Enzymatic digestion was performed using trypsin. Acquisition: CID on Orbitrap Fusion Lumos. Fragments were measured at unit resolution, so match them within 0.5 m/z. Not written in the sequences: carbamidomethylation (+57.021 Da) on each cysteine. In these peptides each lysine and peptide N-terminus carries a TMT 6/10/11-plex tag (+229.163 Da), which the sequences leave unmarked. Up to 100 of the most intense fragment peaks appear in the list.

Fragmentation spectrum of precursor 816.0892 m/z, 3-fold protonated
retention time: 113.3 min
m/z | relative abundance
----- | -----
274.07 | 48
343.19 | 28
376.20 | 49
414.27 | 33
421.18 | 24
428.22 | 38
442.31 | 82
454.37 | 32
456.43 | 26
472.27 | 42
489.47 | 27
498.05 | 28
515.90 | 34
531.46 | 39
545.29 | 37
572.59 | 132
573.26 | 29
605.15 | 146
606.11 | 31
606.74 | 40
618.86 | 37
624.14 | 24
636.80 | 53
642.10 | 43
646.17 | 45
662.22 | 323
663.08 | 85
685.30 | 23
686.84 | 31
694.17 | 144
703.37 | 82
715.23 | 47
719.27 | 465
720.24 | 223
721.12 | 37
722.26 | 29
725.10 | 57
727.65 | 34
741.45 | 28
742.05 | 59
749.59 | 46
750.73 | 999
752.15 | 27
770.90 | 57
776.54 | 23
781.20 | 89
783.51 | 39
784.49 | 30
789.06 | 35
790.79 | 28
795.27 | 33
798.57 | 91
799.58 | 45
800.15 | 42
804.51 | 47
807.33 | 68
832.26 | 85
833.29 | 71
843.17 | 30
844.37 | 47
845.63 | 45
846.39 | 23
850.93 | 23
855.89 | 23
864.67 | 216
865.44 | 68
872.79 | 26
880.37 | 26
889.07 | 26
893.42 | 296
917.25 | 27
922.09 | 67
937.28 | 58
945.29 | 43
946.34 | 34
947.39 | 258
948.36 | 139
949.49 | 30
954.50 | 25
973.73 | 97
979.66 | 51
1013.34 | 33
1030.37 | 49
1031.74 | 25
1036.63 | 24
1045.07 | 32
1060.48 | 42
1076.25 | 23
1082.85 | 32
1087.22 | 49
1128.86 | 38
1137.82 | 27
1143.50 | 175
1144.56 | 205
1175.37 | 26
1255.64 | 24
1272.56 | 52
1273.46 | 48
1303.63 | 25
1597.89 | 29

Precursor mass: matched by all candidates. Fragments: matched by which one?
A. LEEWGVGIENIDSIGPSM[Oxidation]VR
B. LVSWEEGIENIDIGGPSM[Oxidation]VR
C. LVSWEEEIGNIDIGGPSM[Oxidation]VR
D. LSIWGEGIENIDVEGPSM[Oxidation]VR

Option B, LVSWEEGIENIDIGGPSM[Oxidation]VR.

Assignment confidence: almost certain
Peak labels:
* 274.07 = y2
* 343.19 = b1
* 414.27 = a2
* 421.18 = y3
* 442.31 = b2
* 605.15 = y5
* 606.11 = y5 iso1
* 662.22 = y6
* 663.08 = y6 iso1
* 694.17 = b10 2+
* 715.23 = b4
* 719.27 = y7
* 720.24 = y7 iso1
* 750.73 = b11 2+
* 832.26 = y8
* 844.37 = b5
* 864.67 = b13 2+
* 893.42 = b14 2+
* 947.39 = y9
* 948.36 = y9 iso1
* 973.73 = b6
* 1030.37 = b7
* 1060.48 = y10
* 1143.50 = b8
* 1272.56 = b9
* 1273.46 = b9 iso1
* 1303.63 = y12